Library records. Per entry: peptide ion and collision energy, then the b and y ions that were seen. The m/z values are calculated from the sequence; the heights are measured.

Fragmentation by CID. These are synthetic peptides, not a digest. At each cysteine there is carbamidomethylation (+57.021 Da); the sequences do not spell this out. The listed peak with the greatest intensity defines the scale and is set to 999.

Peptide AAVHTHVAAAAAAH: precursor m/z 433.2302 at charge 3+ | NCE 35
143.081 / 42 b2; 156.077 / 190 y1
185.098 / 2 y4++; 190.108 / 1 b4++
220.616 / 13 y5++; 227.114 / 43 y2
242.150 / 26 b3; 256.135 / 17 y6++
291.653 / 18 y7++; 298.151 / 55 y3
309.161 / 208 b6++; 341.188 / 86 y8++
358.696 / 771 b7++; 369.188 / 161 y4
379.209 / 52 b4; 394.214 / 999 b8++
409.717 / 194 y9++; 429.733 / 1 b9++
440.225 / 223 y5; 460.241 / 170 y10++
465.251 / 350 b10++; 480.257 / 17 b5
500.770 / 357 b11++; 511.262 / 608 y6
528.770 / 264 y11++; 536.288 / 204 b12++
571.807 / 63 b13++; 578.305 / 204 y12++
582.299 / 550 y7; 613.823 / 45 y13++
617.315 / 418 b6; 681.368 / 43 y8
716.384 / 51 b7; 787.421 / 17 b8
818.427 / 17 y9; 858.458 / 13 b9
919.474 / 13 y10; 929.495 / 6 b10
1000.532 / 9 b11; 1056.533 / 1 y11
1071.569 / 2 b12

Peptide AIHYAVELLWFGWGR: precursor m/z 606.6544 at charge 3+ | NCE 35
175.119 / 14 y1; 185.128 / 7 b2
232.140 / 54 y2; 238.124 / 1 y4++
243.129 / 76 b4++; 311.658 / 34 y5++
322.187 / 23 b3; 328.182 / 11 b6++
404.698 / 218 y6++; 418.220 / 175 y3
449.245 / 162 b8++; 461.240 / 72 y7++
475.241 / 999 y4; 485.251 / 41 b4
505.787 / 566 b9++; 517.782 / 51 y8++
556.288 / 70 b5; 582.303 / 68 y9++
598.827 / 371 b10++; 622.310 / 436 y5
655.356 / 29 b6; 667.356 / 19 y11++
672.361 / 701 b11++; 700.872 / 236 b12++
784.399 / 44 b7; 793.911 / 180 b13++
808.389 / 330 y6; 817.417 / 31 y13++
822.422 / 95 b14++; 897.483 / 138 b8
921.473 / 27 y7; 1010.567 / 189 b9
1034.557 / 11 y8; 1163.600 / 2 y9
1196.646 / 23 b10; 1400.736 / 1 b12

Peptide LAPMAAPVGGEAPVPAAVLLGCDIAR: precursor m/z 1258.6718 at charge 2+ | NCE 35
359.240 / 40 y3; 413.222 / 22 b4
474.267 / 46 y4; 484.259 / 80 b5
555.296 / 254 b6; 634.298 / 58 y5
652.349 / 17 b7; 691.319 / 440 y6
726.406 / 21 y14++; 751.417 / 118 b8
804.403 / 244 y7; 808.439 / 70 b9
826.445 / 7 y16++; 865.460 / 58 b10
883.467 / 69 y18++; 917.487 / 407 y8
994.503 / 217 b11; 1016.556 / 184 y9
1065.540 / 388 b12; 1087.593 / 180 y10
1158.630 / 157 y11; 1162.593 / 26 b13
1202.130 / 11 y25++; 1255.683 / 4 y12
1261.661 / 10 b14; 1354.751 / 29 y13
1358.714 / 12 b15; 1429.751 / 71 b16
1451.804 / 999 y14; 1500.788 / 45 b17
1522.841 / 464 y15; 1599.856 / 94 b18
1651.884 / 77 y16; 1708.905 / 116 y17
1712.940 / 57 b19; 1765.927 / 214 y18
1826.024 / 80 b20; 1864.995 / 14 y19
1883.046 / 9 b21; 1962.048 / 393 y20

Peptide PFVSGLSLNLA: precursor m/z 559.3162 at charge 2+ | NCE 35
203.139 / 15 y2; 245.128 / 17 b2
317.182 / 36 y3; 344.197 / 49 b3
430.266 / 57 y4; 431.229 / 31 b4
488.250 / 23 b5; 517.298 / 769 y5
601.334 / 999 b6; 630.382 / 6 y6
687.404 / 17 y7; 688.366 / 68 b7
774.436 / 70 y8; 801.451 / 76 b8
873.504 / 4 y9; 915.493 / 83 b9
1020.572 / 1 y10; 1028.578 / 19 b10

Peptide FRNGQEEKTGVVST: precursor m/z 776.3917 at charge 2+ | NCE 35
304.177 / 95 b2; 306.166 / 6 y3
346.203 / 1 y7++; 405.234 / 3 y4
418.220 / 37 b3; 462.256 / 11 y5
475.241 / 71 b4; 475.245 / 71 y9++
495.244 / 69 b8++; 539.275 / 28 y10++
545.767 / 85 b9++; 563.304 / 59 y6
574.278 / 75 b10++; 603.300 / 214 b5
623.812 / 563 b11++; 673.347 / 999 b12++
691.398 / 114 y7; 702.857 / 97 y13++
716.863 / 445 b13++; 732.342 / 495 b6
820.441 / 101 y8; 861.385 / 624 b7
949.484 / 24 y9; 989.480 / 483 b8
1077.542 / 12 y10; 1090.528 / 116 b9
1134.564 / 15 y11; 1147.549 / 68 b10
1246.617 / 138 b11; 1248.607 / 28 y12
1345.686 / 14 b12

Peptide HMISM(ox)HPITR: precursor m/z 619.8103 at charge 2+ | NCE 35
175.119 / 10 y1; 269.107 / 486 b2
276.167 / 256 y2; 308.633 / 13 b5++
312.185 / 9 y5++; 382.191 / 139 b3
385.703 / 14 y6++; 389.251 / 38 y3
425.689 / 11 b7++; 429.219 / 72 y7++
469.223 / 82 b4; 482.231 / 17 b8++
485.761 / 69 y8++; 486.303 / 483 y4
532.754 / 109 b9++; 551.281 / 475 y9++
753.317 / 237 b6; 770.398 / 99 y6
850.370 / 12 b7; 857.430 / 653 y7
963.454 / 51 b8; 970.514 / 999 y8
1064.502 / 34 b9; 1101.554 / 166 y9

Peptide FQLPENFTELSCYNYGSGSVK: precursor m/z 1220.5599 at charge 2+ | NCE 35
389.218 / 77 b3; 390.235 / 62 y4
477.267 / 74 y5; 486.271 / 11 b4
534.288 / 348 y6; 611.264 / 2 y11++
615.314 / 47 b5; 697.352 / 311 y7
729.357 / 71 b6; 732.327 / 15 y13++
782.851 / 2 y14++; 811.394 / 489 y8
856.385 / 13 y15++; 876.425 / 211 b7
974.458 / 526 y9; 977.473 / 140 b8
977.928 / 140 y17++; 1106.515 / 359 b9
1134.488 / 889 y10; 1221.521 / 95 y11
1306.631 / 195 b11; 1334.604 / 999 y12
1463.647 / 565 y13; 1466.662 / 97 b12
1564.695 / 896 y14; 1629.725 / 151 b13
1711.763 / 332 y15; 1743.768 / 108 b14
1825.806 / 280 y16; 1906.832 / 175 b15
1954.849 / 53 y17; 1963.853 / 29 b16

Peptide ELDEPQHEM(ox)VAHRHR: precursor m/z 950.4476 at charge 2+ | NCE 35
312.178 / 46 y2; 468.279 / 8 y3
487.203 / 14 b4; 563.229 / 7 b9++
594.794 / 30 y9++; 605.338 / 27 y4
612.764 / 10 b10++; 658.823 / 7 y10++
676.375 / 143 y5; 707.349 / 320 y11++
712.315 / 7 b6; 716.812 / 9 b12++
771.871 / 999 y12++; 775.443 / 24 y6
829.384 / 63 y13++; 849.374 / 17 b7
863.392 / 58 b14++; 885.926 / 69 y14++
922.479 / 86 y7; 978.416 / 62 b8
1188.580 / 6 y9; 1224.520 / 26 b10
1295.557 / 9 b11; 1413.692 / 8 y11
1432.616 / 8 b12; 1588.717 / 31 b13
1725.776 / 39 b14

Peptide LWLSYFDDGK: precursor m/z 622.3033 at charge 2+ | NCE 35
204.134 / 14 y2; 291.132 / 1 y5++
300.171 / 452 b2; 319.161 / 39 y3
372.664 / 1 y6++; 413.255 / 113 b3
416.180 / 2 y7++; 434.188 / 43 y4
472.722 / 18 y8++; 500.287 / 41 b4
565.761 / 59 y9++; 581.257 / 133 y5
663.350 / 34 b5; 744.320 / 124 y6
810.419 / 19 b6; 831.352 / 493 y7
925.445 / 40 b7; 944.436 / 999 y8
1040.472 / 25 b8; 1097.494 / 7 b9
1130.515 / 25 y9

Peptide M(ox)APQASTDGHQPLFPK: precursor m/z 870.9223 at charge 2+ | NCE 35
244.166 / 13 y2; 316.133 / 2 b3
391.234 / 57 y3; 444.191 / 17 b4
462.259 / 7 y8++; 504.318 / 4 y4
515.228 / 42 b5; 570.296 / 14 y10++
570.741 / 14 b11++; 601.371 / 274 y5
602.260 / 68 b6; 619.267 / 26 b12++
649.330 / 22 y12++; 675.809 / 6 b13++
703.308 / 12 b7; 713.360 / 32 y13++
729.429 / 53 y6; 749.343 / 114 b14++
761.886 / 999 y14++; 797.405 / 65 y15++
797.870 / 65 b15++; 818.335 / 67 b8
875.356 / 2 b9; 923.510 / 120 y8
1012.415 / 49 b10; 1038.537 / 59 y9
1139.584 / 72 y10; 1140.474 / 257 b11
1226.616 / 158 y11; 1237.527 / 5 b12
1297.654 / 81 y12; 1350.611 / 80 b13
1425.712 / 6 y13; 1497.679 / 267 b14
1522.765 / 50 y14; 1593.802 / 33 y15
1594.732 / 21 b15

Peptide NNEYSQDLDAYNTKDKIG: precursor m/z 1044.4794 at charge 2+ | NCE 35
317.218 / 28 y3; 358.136 / 90 b3
432.245 / 45 y4; 505.269 / 10 y9++
521.199 / 76 b4; 560.340 / 73 y5
608.231 / 37 b5; 619.325 / 8 y11++
661.388 / 69 y6; 736.290 / 31 b6
740.868 / 9 y13++; 775.431 / 205 y7
784.384 / 17 y14++; 851.317 / 134 b7
865.915 / 138 y15++; 886.374 / 44 b15++
930.437 / 196 y16++; 938.494 / 190 y8
950.421 / 216 b16++; 964.401 / 73 b8
987.458 / 89 y17++; 1006.963 / 999 b17++
1009.531 / 666 y9; 1079.428 / 172 b9
1124.558 / 229 y10; 1150.465 / 82 b10
1237.642 / 297 y11; 1313.528 / 82 b11
1352.669 / 190 y12; 1427.571 / 28 b12
1480.728 / 59 y13; 1528.619 / 33 b13
1567.760 / 229 y14; 1656.714 / 45 b14
1730.823 / 84 y15; 1771.741 / 91 b15
1859.866 / 14 y16; 1899.836 / 2 b16

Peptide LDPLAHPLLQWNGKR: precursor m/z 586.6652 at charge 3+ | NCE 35
175.119 / 10 y1; 229.118 / 63 b2
237.643 / 2 y4++; 303.214 / 53 y2
324.179 / 4 b6++; 326.171 / 14 b3
330.682 / 8 y5++; 360.235 / 13 y3
394.712 / 2 y6++; 429.248 / 9 b8++
439.255 / 13 b4; 451.254 / 7 y7++
474.278 / 26 y4; 485.790 / 7 b9++
507.796 / 11 y8++; 549.819 / 28 b10++
556.322 / 81 y9++; 624.852 / 97 y10++
647.351 / 14 b6; 660.358 / 169 y5
660.370 / 169 y11++; 716.912 / 70 y12++
728.391 / 10 b13++; 744.404 / 6 b7
765.439 / 999 y13++; 788.416 / 15 y6
792.438 / 6 b14++; 822.952 / 61 y14++
857.488 / 13 b8; 901.500 / 11 y7
970.572 / 6 b9; 1014.584 / 3 y8
1098.631 / 3 b10; 1111.637 / 8 y9
1248.696 / 1 y10; 1398.753 / 1 b12